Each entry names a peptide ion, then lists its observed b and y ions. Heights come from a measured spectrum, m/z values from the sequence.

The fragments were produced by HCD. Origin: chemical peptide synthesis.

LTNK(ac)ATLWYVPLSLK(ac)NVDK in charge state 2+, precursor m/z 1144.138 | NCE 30
215.139 2 b2
262.140 5 y2
329.182 1 b3
361.208 2 y3
475.251 10 y4
499.287 15 b4
570.325 11 b5
645.357 15 y5
671.372 9 b6
758.441 7 y6
784.456 7 b7
845.473 13 y7
958.557 2 y8
970.536 6 b8
1055.609 100 y9
1133.599 5 b9
1154.678 30 y10
1232.667 3 b10
1317.741 38 y11
1503.821 31 y12
1616.905 7 y13
1717.952 8 y14
1788.990 3 y15

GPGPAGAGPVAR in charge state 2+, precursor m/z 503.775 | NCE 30
155.081 45 b2
175.119 7 y1
212.103 18 b3
246.156 6 y2
309.156 7 b4
380.193 26 b5
398.227 100 y9^2+
426.738 28 y10^2+
437.214 8 b6
442.277 15 y4
475.264 36 y11^2+
499.299 56 y5
508.251 7 b7
565.273 1 b8
570.336 31 y6
627.357 98 y7
698.394 45 y8
795.447 31 y9
832.431 1 b11
852.469 100 y10

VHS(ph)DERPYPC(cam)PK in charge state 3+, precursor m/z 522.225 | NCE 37
147.113 22 y1
237.135 46 b2
244.166 100 y2
402.655 4 b6^2+
404.133 2 b3
404.196 7 y3
459.237 10 y7^2+
501.249 29 y4
519.160 4 b4
523.758 59 y8^2+
532.714 10 b8^2+
581.271 6 y9^2+
664.312 3 y5
664.771 3 y10^2+
761.365 18 y6
917.466 3 y7
1046.509 4 y8

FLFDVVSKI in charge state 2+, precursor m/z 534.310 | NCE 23
132.102 5 y1
260.197 4 y2
261.160 51 b2
347.229 8 y3
404.234 5 y7^2+
408.228 4 b3
446.297 10 y4
460.776 2 y8^2+
468.763 5 b8^2+
523.255 5 b4
545.366 7 y5
622.324 7 b5
660.393 18 y6
721.392 6 b6
807.461 100 y7
920.545 8 y8
936.519 5 b8

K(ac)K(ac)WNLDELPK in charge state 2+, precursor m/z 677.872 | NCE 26
147.113 3 y1
244.166 57 y2
341.218 56 b2
357.250 8 y3
486.292 9 y4
499.751 1 b7^2+
527.298 16 b3
592.819 6 y9^2+
601.319 10 y5
641.341 5 b4
714.403 9 y6
754.425 8 b5
828.446 24 y7
869.452 7 b6
998.494 10 b7
1014.525 100 y8
1111.578 17 b8
1184.631 12 y9

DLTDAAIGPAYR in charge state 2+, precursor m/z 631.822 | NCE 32
175.119 6 y1
229.118 25 b2
330.166 9 b3
338.182 2 y2
445.193 6 b4
506.272 24 y4
516.230 9 b5
563.294 100 y5
587.267 13 b6
676.378 58 y6
747.415 47 y7
818.452 30 y8
933.479 29 y9
1034.526 20 y10

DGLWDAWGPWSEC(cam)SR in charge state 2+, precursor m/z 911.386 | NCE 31
173.056 2 b2
175.119 5 y1
262.151 3 y2
286.140 11 b3
422.182 10 y3
472.219 9 b4
551.224 6 y4
587.246 4 b5
638.256 13 y5
658.283 7 b6
824.336 3 y6
844.362 3 b7
901.384 4 b8
921.388 42 y7
978.410 100 y8
1164.489 50 y9
1235.526 30 y10
1350.553 30 y11
1536.632 7 y12